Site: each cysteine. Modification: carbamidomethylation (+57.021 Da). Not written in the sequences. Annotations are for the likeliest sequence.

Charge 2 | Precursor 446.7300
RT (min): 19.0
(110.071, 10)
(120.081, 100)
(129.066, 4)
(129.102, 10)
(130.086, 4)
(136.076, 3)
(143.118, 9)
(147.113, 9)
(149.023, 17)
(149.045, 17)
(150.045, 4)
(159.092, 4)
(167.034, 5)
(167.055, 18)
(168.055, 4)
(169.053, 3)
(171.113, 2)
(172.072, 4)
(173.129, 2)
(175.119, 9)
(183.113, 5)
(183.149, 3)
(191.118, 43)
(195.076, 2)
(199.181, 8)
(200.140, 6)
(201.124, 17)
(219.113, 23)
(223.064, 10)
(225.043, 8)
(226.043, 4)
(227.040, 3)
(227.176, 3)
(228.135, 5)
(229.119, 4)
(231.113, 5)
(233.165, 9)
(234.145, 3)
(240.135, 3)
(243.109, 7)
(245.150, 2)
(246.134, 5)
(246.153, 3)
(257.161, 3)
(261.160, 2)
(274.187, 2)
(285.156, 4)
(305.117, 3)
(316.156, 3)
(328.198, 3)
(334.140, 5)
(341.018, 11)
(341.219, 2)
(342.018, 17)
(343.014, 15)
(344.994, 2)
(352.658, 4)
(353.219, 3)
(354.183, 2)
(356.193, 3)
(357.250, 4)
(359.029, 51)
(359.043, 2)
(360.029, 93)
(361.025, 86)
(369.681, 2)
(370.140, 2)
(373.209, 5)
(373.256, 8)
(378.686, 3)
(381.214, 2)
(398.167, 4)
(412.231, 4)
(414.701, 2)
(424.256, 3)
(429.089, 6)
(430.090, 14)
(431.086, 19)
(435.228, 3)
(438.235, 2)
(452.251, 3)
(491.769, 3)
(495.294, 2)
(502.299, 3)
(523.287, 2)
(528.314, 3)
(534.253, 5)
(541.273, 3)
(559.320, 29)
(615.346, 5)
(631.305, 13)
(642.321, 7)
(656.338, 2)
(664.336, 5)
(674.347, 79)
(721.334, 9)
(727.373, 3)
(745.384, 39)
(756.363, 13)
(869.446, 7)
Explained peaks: 175.119 = y1 +R; 274.187 = y2 +V; 373.256 = y3 +V; 502.299 = y4 +E; 559.320 = y5 +G; 674.347 = y6 +D; 745.384 = y7 +A; 219.113 = b2 +FA; 334.140 = b3 +D; 257.161 = y2-NH3; 656.338 = y6-H2O; 727.373 = y7-H2O; 191.118 = a2; 120.081 = immonium F
Rank 1: FADGEVVR
Posterior probability: 99%
PTMs: none | Molecular formula: C39H61N11O13 | Theoretical neutral mass: 891.4450 Da | Explained intensity: 33% | Backbone bonds with an ion: 7 of 7 | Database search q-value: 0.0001 | Protein's organism: Homo sapiens

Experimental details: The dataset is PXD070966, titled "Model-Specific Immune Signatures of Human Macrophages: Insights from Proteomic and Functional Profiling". Sample species: Homo sapiens. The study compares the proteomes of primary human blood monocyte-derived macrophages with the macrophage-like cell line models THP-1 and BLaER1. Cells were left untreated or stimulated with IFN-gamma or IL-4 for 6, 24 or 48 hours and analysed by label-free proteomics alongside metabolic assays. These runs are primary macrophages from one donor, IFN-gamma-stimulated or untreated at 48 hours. Experimental condition: material: PBMC-derived macrophages; treatment: untreated; time: 48 h; medium: RPMI-1640 with 5% human serum and M-CSF. Cleaved with trypsin. Instrument used: Orbitrap Exploris 480. Fragmentation used: HCD.